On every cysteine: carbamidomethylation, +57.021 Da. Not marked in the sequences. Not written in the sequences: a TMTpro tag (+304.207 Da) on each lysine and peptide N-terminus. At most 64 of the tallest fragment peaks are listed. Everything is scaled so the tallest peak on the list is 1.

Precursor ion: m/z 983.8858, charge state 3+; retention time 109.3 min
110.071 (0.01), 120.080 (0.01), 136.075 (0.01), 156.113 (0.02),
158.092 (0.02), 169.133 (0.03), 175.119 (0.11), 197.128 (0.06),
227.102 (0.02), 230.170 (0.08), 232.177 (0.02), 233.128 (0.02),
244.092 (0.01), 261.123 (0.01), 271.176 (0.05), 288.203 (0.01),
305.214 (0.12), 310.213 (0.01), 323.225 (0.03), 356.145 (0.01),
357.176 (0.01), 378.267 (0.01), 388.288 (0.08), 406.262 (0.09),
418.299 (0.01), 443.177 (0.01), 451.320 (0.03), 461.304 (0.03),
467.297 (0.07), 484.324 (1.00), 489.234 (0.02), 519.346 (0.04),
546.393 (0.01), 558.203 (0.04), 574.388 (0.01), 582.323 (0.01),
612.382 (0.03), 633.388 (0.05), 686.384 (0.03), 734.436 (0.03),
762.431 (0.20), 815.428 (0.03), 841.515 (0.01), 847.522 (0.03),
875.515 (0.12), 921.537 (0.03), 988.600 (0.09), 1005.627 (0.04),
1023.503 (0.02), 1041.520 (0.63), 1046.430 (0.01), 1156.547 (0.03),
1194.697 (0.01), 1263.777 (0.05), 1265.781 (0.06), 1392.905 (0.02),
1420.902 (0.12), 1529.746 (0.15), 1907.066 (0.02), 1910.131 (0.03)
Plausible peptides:
1. TINEILKPYIDPEESDPVIR [0.99]
PTMs: only the fixed ones; Elemental formula: C121[13C]14H219N27[15N]4O41; Monoisotopic mass: 2948.6356 Da; Precursor mass error: -0.0 ppm; Cleavages seen: 14 of 19; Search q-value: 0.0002; Source protein: Box C/D snoRNA protein 1 (Znhit6, Q3UFB2); Position in protein: 360-379; Protein's organism: Mus musculus; Neutral mass: 2948.636 Da; Stretches of unproven order: P8-I10, P12-E13, S15-D16, P17-V18
Ion assignments: 136.075 is Imm-Y, 158.092 is y1-NH3, 169.133 is int PV-CO, 175.119 is y1, 197.128 is int PV, 227.102 is int PE, 233.128 is int PY-CO, 244.092 is int NE, 261.123 is int PY, 271.176 is y2-NH3, 288.203 is y2, 305.214 is whole tag, 310.213 is int PVI, 356.145 is int PEE, 357.176 is int INE, 378.267 is a1, 406.262 is b1, 443.177 is int PEES, 467.297 is y4-NH3, 484.324 is y4, 489.234 is int PYID, 519.346 is b2, 546.393 is int LK, 558.203 is int PEESD, 582.323 is y5-NH3, 633.388 is b3, 686.384 is y6, 734.436 is a4, 762.431 is b4, 815.428 is y7, 847.522 is a5, 875.515 is b5, 988.600 is b6, 1023.503 is y9-H2O, 1041.520 is y9, 1156.547 is y10, 1392.905 is a7, 1420.902 is b7, 1529.746 is y13

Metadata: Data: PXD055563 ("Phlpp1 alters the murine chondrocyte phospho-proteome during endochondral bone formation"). Organism of origin: Mus musculus. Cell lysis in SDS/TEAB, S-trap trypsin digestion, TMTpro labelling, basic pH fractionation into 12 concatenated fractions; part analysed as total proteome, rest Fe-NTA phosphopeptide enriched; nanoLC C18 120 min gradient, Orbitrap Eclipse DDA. Experimental condition: material: chondrocytes; extract: total protein (unenriched); fraction: 07. The digestion used trypsin.